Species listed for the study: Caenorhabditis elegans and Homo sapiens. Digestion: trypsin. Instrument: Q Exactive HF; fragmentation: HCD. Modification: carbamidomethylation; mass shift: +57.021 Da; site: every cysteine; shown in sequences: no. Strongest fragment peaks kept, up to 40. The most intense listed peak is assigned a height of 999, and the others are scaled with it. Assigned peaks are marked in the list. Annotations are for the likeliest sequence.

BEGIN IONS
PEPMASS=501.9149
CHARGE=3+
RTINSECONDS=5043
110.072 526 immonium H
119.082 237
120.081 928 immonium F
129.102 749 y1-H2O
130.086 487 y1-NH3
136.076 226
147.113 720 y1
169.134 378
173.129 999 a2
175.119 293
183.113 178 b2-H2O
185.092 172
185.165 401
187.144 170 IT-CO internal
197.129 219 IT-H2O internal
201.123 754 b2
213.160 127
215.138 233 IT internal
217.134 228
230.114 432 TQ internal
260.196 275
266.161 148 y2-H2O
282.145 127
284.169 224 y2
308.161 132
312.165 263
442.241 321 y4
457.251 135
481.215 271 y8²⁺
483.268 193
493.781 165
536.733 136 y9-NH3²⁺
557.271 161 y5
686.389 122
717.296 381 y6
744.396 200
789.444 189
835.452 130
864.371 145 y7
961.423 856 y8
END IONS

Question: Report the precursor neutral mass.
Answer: It is 1502.723 Da, since (m/z − 1.00728) × 3 gives that value.

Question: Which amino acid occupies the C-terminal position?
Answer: It is lysine (K).

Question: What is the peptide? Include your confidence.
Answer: LSITQPFCDGTHK
Reliability: secure, 99%

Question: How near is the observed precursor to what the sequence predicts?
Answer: m/z calculated: 501.9135. Resulting error: +2.7 ppm.

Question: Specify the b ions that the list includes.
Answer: b2.